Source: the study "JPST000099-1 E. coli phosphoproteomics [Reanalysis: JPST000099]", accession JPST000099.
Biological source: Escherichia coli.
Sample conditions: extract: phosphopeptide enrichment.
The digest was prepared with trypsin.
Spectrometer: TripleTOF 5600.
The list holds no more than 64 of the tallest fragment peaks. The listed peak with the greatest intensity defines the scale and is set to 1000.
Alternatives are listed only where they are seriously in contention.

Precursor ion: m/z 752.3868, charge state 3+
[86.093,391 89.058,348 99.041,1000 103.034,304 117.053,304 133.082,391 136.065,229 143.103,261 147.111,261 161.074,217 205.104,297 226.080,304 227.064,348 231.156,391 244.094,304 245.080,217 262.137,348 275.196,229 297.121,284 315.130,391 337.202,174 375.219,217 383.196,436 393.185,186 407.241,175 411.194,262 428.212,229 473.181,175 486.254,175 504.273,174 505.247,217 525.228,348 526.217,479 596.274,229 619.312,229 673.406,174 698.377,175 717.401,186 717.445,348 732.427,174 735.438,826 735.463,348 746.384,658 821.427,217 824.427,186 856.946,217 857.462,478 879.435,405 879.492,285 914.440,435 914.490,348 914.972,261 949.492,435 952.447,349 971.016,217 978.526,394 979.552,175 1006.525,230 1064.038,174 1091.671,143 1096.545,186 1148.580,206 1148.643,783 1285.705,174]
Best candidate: QDAIDAVEQHGIVFIDEIDK
P(correct): 0.99
Theoretical neutral mass: 2254.1117 Da
Explained intensity: 38%
Bond coverage: 12 of 19
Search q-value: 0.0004
Protein match: ATP-dependent protease ATPase subunit HslU (hslU, P0A6H6)
Location: 241-260
Taxon: Escherichia coli
Observed mass: 2254.139 Da
Peaks accounted for: y1+ 147.111, b2-H2O+ 226.080, b2-NH3+ 227.064, b2+ 244.094, y2+ 262.137, b3-H2O+ 297.121, b3+ 315.130, y3+ 375.219, internal HGIV 407.241, b4-NH3+ 411.194, b4+ 428.212, y4-H2O+ 486.254, y4+ 504.273, b5-H2O+ 525.228, b5-NH3+ 526.217, b6-H2O+ 596.274, y12-H2O++ 698.377, parent-H2O+++ 746.384, y14++ 821.427, y15++ 856.946, y7+ 879.435, b9-H2O+ 952.447, y17++ 971.016, y8+ 978.526, y18++ 1006.525, y19++ 1064.038